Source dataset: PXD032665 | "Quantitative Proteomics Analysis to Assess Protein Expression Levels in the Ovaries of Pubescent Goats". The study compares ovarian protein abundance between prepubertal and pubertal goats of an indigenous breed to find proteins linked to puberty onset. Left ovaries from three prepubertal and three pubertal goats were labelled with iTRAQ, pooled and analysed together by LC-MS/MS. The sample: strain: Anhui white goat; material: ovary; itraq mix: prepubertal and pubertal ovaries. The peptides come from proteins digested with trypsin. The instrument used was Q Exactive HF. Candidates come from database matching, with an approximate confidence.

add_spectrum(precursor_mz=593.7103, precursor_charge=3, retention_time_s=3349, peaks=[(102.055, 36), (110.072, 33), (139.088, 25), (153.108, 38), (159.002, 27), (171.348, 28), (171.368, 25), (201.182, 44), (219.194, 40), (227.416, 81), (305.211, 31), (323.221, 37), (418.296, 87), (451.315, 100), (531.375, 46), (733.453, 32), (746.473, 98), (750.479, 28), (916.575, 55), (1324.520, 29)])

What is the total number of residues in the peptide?
Peptide length = 11 residues.

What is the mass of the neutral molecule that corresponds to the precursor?
Taking the proton mass 1.00728 off the m/z and then multiplying by 3 gives 1778.109 Da.

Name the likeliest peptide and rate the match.
(itraq8)-LLTNLGLGEIK(itraq8)
How sure: near certain

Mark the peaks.
  102.055 imm. E
  305.211 cleaved tag
  418.296 b1
  451.315 y1
  531.375 b2
  733.453 y4-NH3
  746.473 b4
  750.479 y4
  916.575 b6